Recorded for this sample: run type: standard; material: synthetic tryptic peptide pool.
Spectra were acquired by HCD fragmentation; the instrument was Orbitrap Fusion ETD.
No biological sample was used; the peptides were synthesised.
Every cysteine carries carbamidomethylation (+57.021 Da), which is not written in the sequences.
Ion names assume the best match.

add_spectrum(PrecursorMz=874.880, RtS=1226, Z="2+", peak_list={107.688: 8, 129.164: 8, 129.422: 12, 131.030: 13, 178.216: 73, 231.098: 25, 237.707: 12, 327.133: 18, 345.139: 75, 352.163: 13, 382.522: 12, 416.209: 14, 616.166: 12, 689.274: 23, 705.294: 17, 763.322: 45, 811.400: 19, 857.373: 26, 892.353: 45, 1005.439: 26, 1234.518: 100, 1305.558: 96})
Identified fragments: y7 = 763.322; y8 = 892.353; y9 = 1005.439; y12 = 1234.518; y13 = 1305.558; b2 = 231.098; b3 = 345.139; b9 = 857.373; y6-NH3 = 689.274; b3-H2O = 327.133
Plausible peptides:
  TENVAGGDIEGENCGAR: 90%
PTMs: only the fixed ones | Formula: C67H109N23O30S | Calculated mass: 1747.7431 Da | Bond coverage: 7 of 16 | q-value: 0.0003 | Residues whose order the peaks leave open: T1-E2, G6-D8, G11-R17